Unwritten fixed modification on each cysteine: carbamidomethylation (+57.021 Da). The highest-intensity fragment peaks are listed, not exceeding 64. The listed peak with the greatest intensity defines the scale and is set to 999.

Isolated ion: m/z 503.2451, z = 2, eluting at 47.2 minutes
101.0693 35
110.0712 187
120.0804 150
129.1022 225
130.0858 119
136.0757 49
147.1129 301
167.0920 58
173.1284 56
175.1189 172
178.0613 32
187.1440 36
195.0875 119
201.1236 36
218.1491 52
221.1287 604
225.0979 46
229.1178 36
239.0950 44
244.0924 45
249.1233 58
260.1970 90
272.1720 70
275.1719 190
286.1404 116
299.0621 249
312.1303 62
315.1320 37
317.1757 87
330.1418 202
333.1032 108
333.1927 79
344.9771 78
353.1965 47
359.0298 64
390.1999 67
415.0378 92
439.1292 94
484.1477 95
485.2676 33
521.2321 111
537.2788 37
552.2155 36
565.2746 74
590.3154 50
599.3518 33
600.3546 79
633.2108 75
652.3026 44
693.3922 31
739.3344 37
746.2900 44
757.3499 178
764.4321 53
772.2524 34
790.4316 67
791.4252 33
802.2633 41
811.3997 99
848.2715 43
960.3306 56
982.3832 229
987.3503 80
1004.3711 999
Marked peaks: 147.1129 is y1; 260.1970 is y2; 811.3997 is y6; 195.0875 is b2; 633.2108 is b5; 746.2900 is b6; 129.1022 is y1-H2O; 130.0858 is y1-NH3; 167.0920 is a2; 110.0712 is immonium H; 136.0757 is immonium Y
First choice: GHCYDLLK (confidence 98%)
Modifications: only the fixed ones
Elemental formula: C44H68N12O13S
Monoisotopic mass: 1004.4750 Da
Precursor mass error: +0.7 ppm
Cleavages seen: 4 of 7
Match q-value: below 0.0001
Protein match: Malic enzyme N-terminal domain-containing protein (g.38904, A0A1B6H4G2)
Position in protein: 176-183
Measured neutral mass: 1004.476 Da

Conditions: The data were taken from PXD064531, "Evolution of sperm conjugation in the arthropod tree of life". Recorded for this sample: organism: Cuerna striata; material: spermatostyles (pooled from several males); extract: SDS-PAGE gel slice, in-gel tryptic digest; fraction: gel slice 4. The protease here was trypsin. The instrument in this experiment was Orbitrap Fusion Lumos.